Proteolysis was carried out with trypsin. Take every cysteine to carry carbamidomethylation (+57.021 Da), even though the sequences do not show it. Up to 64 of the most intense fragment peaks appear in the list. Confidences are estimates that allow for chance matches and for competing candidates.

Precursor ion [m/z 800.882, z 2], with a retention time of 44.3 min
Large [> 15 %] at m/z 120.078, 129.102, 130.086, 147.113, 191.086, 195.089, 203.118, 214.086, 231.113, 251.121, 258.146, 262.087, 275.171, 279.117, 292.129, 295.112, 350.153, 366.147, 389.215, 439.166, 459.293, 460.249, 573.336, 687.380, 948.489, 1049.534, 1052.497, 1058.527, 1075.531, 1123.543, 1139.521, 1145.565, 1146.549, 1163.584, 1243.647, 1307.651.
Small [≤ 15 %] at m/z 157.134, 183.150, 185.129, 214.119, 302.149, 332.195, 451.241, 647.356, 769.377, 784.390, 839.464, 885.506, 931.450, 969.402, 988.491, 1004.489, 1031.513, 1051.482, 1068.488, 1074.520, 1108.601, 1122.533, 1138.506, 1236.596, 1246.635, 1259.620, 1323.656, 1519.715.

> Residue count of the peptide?
14 residues in total.

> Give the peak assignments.
y1 (147.113), y2 (275.171), y4 (459.293), y6 (647.356), y9 (1051.482), y10 (1122.533), b2 (295.112), b3 (366.147), y1-H2O (129.102), y1-NH3 (130.086), y2-NH3 (258.146), y10-CH4SO (1058.527), b2-CH4SO (231.113), b3-CH4SO (302.149), Imm-F (120.078)

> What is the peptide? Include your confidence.
FM[Oxidation]AIAEQM[Oxidation]GMALQK
Reliability: strong
Likely also present: SGFM[Oxidation]NTFNNLAGGGAK, 2+, precursor 801.37. Ions: b3 (292.129), y4 (332.195), y5 (389.215), b4 (439.166), y6 (460.249), y7 (573.336), y8 (687.380), y10 (948.489), y11 (1049.534), y12 (1163.584)